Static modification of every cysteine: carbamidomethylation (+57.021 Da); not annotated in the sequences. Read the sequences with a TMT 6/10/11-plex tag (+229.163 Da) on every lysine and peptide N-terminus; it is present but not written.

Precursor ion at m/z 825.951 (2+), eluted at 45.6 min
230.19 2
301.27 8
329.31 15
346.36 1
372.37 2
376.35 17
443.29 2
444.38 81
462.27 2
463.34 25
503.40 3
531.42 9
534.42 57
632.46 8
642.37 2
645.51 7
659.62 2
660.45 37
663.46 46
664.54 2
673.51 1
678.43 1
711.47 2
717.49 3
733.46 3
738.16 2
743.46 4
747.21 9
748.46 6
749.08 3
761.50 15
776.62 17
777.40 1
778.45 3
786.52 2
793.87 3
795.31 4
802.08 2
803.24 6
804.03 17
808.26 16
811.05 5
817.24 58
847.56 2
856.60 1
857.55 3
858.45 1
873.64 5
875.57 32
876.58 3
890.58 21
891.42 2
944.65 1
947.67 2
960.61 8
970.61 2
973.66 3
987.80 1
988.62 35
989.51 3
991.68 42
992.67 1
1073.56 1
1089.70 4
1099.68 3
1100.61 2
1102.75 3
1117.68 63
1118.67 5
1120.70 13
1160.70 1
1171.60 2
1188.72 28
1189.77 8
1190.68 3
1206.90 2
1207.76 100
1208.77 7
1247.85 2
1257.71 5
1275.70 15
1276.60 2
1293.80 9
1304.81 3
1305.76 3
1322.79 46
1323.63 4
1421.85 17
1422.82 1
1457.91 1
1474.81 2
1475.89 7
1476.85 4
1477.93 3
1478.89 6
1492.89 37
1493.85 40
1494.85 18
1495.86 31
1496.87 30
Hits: {"VDSETNIEASK": "99%"}
Modified residues: only the fixed ones
Chemical formula: C64[13C]8H121N15[15N]2O26
Theoretical neutral mass: 1649.8878 Da
Explained intensity: 73%
Backbone bonds with an ion: 10 of 10
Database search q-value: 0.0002
Protein match: Histone-lysine N-methyltransferase SETD2 (SETD2, Q9BYW2)
Position in protein: 1938-1948
Taxon: Homo sapiens
Precursor neutral mass: 1649.887 Da
Fragment annotation:
y9: 1207.76
b2: 444.38
b8: 1117.68
parent-H2O++: 817.24
y3: 534.42
y10: 1322.79
y4: 663.46
y7: 991.68
b4: 660.45
b7: 988.62
b6: 875.57
b9: 1188.72
y2: 463.34
y6: 890.58
y5: 776.62
y1: 376.35
b10: 1275.70
b5: 761.50
b1: 329.31
y8: 1120.70
b3: 531.42
a4: 632.46
a1: 301.27
a7: 960.61
y4-H2O: 645.51
y9 M+1: 1208.77
y6-NH3: 873.64
b10-H2O: 1257.71
b8 M+1: 1118.67
y10 M+1: 1323.63
b5-H2O: 743.46
a8: 1089.70
y10-NH3: 1305.76
y8-H2O: 1102.75
b6 M+1: 876.58
a3: 503.40
y10-H2O: 1304.81
b6-H2O: 857.55
y7-H2O: 973.66
b7 M+1: 989.51
b8-H2O: 1099.68
a5: 733.46
a6: 847.56
b4-H2O: 642.37
y6 M+1: 891.42
b10 M+1: 1276.60
b7-H2O: 970.61
y4 M+1: 664.54
y7 M+1: 992.67

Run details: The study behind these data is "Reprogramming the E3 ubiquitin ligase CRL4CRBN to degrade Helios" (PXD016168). The sample was sourced from Homo sapiens. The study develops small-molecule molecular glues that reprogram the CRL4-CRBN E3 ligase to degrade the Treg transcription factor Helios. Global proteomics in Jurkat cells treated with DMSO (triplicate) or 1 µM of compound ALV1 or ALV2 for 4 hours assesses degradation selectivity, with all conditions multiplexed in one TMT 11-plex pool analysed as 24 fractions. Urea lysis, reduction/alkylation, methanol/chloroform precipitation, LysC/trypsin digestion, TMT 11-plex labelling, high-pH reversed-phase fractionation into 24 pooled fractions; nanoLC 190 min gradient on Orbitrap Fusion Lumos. The sample: run type: fraction series; strain: Jurkat; material: cells; health: T-cell acute lymphoblastic leukemia cell line; time: 4 hours; tmt channels: vehicle (DMSO) x3, ALV1 1 µM, ALV2 1 µM; fraction: 18. The digesting enzyme was trypsin. Instrument: Orbitrap Fusion Lumos, CID. Fragments were measured at unit resolution, so match them within 0.5 m/z.